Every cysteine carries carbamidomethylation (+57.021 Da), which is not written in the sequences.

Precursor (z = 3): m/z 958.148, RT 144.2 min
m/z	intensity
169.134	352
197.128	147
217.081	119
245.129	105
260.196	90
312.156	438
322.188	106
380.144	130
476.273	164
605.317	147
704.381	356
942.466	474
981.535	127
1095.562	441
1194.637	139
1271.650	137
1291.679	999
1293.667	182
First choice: IGANGFDPLGISEYFPVDYLVESEIK 90%
Mods: none | Molecular formula: C134H198N28O42 | Explained intensity: 91% | Backbone bonds with an ion: 9 of 25 | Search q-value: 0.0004 | Protein: Fucoxanthin chlorophyll a/c light-harvesting protein, lhcr type (Lhcr14, B8C0K4) | Precursor neutral mass: 2871.422 Da | Residues whose order the peaks leave open: I1-G10, I11-E13, Y14-F15, D18-L20, S23-E24, I25-K26
Fragment matches:
169.134	internal PV-28
197.128	internal PV
217.081	internal SE
245.129	internal FP
260.196	y2
312.156	internal PVD
380.144	internal SEY
476.273	y4
605.317	y5
704.381	y6
942.466	b10
1095.562	y9
1194.637	y10
1271.650	b13
1291.679	y11

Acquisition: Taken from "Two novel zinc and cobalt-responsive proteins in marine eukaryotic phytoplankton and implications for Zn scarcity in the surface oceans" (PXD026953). Conditions of this sample: organism: Thalassiosira pseudonana; strain: CCMP1335; material: whole cells; treatment: cobalt added (no zinc); time: log phase; medium: EDTA-buffered trace metal seawater medium. Proteins were digested with trypsin. Source instrument: Q Exactive.